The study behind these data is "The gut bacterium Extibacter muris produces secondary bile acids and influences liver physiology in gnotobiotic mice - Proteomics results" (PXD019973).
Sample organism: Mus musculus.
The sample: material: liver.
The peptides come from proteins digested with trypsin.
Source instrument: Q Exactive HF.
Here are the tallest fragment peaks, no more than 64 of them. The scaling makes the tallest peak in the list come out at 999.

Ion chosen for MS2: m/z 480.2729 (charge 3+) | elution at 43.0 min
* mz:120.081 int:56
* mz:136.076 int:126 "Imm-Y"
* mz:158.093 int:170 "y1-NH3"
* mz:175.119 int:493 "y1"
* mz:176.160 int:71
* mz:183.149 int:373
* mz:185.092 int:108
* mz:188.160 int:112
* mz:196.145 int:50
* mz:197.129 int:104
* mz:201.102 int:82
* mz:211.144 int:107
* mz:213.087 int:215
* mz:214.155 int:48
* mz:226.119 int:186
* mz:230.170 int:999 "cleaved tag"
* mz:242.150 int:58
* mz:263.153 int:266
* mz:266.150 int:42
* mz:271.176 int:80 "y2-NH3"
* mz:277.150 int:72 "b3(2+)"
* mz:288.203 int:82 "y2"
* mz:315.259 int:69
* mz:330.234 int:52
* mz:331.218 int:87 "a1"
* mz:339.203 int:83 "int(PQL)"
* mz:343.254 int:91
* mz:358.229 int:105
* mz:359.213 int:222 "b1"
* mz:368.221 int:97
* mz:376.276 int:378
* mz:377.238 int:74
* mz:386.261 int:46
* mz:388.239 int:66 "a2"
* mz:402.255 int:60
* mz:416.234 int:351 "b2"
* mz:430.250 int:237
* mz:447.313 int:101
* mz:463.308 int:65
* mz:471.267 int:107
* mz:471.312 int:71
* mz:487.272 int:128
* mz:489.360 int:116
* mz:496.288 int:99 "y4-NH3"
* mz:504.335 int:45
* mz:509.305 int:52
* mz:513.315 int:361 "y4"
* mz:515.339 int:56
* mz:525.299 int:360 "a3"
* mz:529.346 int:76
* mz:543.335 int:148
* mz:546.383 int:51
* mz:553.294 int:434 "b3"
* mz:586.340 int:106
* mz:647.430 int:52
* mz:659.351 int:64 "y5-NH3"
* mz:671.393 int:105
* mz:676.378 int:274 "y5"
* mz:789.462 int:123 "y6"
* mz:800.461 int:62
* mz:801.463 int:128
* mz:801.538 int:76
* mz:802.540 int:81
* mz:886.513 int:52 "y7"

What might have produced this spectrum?
(tmt)-EGHPIYPQLR 99%